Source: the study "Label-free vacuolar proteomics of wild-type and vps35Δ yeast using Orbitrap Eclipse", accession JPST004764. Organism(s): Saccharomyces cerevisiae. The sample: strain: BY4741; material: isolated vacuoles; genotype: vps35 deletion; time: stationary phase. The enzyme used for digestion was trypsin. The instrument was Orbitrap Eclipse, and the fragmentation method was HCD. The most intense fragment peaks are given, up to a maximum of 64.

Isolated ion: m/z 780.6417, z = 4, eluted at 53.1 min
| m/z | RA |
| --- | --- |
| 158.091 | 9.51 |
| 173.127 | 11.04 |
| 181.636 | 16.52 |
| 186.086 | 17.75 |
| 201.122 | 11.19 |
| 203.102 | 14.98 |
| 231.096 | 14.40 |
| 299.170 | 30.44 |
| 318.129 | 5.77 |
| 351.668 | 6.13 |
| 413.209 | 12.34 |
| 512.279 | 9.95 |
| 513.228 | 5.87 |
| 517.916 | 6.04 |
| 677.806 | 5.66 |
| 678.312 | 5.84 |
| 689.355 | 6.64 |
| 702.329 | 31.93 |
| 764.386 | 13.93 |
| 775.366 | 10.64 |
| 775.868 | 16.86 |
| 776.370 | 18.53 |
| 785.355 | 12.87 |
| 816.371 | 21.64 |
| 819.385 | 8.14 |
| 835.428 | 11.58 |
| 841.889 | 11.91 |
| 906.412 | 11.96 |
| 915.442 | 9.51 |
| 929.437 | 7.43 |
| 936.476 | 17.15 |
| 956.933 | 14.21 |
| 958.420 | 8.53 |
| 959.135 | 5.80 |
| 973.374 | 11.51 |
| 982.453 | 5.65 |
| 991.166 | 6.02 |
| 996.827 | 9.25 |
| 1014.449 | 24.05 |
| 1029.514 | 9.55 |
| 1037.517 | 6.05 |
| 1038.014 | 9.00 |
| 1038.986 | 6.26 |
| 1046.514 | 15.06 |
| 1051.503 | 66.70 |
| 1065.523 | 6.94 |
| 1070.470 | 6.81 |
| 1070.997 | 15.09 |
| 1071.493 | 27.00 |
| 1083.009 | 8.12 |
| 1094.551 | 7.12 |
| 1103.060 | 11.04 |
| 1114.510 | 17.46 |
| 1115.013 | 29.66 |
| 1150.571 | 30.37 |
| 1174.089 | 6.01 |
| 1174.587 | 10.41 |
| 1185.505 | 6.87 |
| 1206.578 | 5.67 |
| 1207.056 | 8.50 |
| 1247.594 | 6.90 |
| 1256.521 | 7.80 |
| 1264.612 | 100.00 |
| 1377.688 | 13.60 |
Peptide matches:
1. TESLQTLTSGVNHLHGISSELVNPIDDDK	0.90
Mods: none
Formula: C132H215N37O50
Mass error: -1.3 ppm
Explained intensity: 18%
Bond coverage: 7 of 28
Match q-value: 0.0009
Precursor neutral mass: 3118.538 Da
Ions assigned:
702.329,y6
816.371,y7
1046.514,b20(2+)
203.102,a2
231.096,b2
1103.060,b21(2+)
1174.587,y22(2+) isotope
915.442,y8
1038.014,b20-17(2+)
1094.551,b21-17(2+)
351.668,y6(2+)
1037.517,b20-18(2+)
1174.089,y22(2+)
318.129,b3